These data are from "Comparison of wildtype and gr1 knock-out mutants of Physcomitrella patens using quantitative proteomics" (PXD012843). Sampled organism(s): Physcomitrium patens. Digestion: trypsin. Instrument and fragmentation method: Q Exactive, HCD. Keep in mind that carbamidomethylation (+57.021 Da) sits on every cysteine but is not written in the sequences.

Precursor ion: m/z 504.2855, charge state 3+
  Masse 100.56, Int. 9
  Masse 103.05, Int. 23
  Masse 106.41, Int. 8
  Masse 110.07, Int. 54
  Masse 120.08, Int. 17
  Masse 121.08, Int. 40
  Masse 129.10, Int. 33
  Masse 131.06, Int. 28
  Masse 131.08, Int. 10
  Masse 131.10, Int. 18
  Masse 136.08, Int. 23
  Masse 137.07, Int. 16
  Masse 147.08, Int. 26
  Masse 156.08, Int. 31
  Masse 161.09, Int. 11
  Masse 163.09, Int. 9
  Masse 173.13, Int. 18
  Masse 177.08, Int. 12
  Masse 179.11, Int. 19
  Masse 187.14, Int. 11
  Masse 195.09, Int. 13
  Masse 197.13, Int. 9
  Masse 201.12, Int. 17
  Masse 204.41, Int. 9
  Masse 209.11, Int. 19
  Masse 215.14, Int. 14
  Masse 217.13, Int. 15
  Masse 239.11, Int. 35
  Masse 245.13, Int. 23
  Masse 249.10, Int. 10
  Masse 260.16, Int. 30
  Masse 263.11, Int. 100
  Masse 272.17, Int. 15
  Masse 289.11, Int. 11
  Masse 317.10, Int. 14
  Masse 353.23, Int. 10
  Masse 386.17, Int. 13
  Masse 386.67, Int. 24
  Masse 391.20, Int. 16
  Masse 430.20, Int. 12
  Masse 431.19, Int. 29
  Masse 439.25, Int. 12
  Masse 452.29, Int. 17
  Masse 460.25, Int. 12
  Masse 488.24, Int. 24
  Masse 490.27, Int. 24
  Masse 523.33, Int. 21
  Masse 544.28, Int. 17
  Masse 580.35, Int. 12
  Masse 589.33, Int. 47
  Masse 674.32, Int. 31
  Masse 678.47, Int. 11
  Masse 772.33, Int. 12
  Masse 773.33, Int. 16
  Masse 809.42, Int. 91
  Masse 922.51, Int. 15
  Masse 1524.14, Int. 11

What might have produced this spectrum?
RPVVAGNDIVVKPM[+15.9949]
Confidence: 0.99
Lower-ranked matches: none in contention

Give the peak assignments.
y2 (263.11), y3 (391.20), y4 (490.27), y5 (589.33), b3 (353.23), b4 (452.29), b5 (523.33), b6 (580.35), b8 (809.42), b9 (922.51)

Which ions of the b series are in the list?
b3, b4, b5, b6, b8 and b9.

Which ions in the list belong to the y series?
y2, y3, y4 and y5.